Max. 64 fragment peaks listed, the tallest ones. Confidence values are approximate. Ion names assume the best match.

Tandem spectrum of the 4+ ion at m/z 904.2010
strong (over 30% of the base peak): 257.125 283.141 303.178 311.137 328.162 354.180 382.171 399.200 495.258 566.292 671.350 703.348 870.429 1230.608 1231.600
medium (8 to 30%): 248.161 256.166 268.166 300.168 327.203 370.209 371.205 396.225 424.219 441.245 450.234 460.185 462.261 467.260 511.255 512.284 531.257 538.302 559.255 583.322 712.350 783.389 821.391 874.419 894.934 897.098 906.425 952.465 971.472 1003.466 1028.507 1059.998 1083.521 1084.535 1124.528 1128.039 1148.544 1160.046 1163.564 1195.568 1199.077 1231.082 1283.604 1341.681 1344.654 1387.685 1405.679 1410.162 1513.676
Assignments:
256.166,internal AAL
257.125,b3
300.168,a4
303.178,y3
311.137,b4-NH3
327.203,internal AALA
328.162,b4
370.209,internal NAAL
371.205,a5
382.171,b5-NH3
399.200,b5
495.258,b6-NH3
512.284,b6
531.257,y15+++
566.292,b7-NH3
583.322,b7
671.350,y13-CH4SO++
703.348,y13++
874.419,y17-CH4SO++
906.425,y17++
1003.466,y18++
1059.998,y19++
1084.535,y11-CH4SO
1124.528,y20++
1148.544,y11
1160.046,y21++
1163.564,y22-CH4SO++
1195.568,y22++
1199.077,y23-CH4SO++
1231.082,y23++
1344.654,y26++
1387.685,y13-H2O
1405.679,y13
Matches:
1. AANAALALTEGGLAAAEIH[Carbamidomethyl]GYADTRPVM[Oxidation]ANTTDAGR | very weak
Neutral mass: 3612.775 Da

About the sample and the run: The sample was taken from Nitrospira moscoviensis. The proteins were cleaved with trypsin. Mass spectrometer: Q Exactive.